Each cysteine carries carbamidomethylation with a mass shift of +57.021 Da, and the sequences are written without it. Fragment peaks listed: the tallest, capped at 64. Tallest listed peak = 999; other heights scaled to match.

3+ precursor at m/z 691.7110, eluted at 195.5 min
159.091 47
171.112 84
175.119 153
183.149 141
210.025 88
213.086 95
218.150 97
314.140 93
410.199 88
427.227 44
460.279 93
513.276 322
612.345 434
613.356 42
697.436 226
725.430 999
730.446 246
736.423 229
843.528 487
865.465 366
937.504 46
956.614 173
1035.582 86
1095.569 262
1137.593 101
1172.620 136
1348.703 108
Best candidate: RVQEVLPDTGIEYLIEAK, probability 70%; alternatively RVQEVLPDTGLEYLIEAK, probability 25%
Mass alone cannot separate the I and L versions.
Measured neutral mass: 2072.111 Da
Peak annotations under the best match: internal GI (171.112) | internal PD (213.086) | y2 (218.150) | y4 (460.279) | b4 (513.276) | b5 (612.345) | a6 (697.436) | b6 (725.430) | y6 (736.423) | y7 (865.465) | b8 (937.504) | y9 (1035.582) | b10 (1095.569) | y12 (1348.703)

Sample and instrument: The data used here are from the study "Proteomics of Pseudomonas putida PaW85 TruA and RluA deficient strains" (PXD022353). The sample derives from Pseudomonas putida KT2440. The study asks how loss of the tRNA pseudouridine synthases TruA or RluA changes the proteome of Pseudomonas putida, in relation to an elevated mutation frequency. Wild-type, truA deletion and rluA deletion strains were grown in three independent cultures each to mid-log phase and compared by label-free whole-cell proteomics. The sample: strain: PaW85 (KT2440 isogenic); material: whole cells; genotype: truA deletion; medium: M9 glucose + casamino acids; time: mid-log phase. Protein digestion was performed with trypsin. Source instrument: LTQ Orbitrap XL.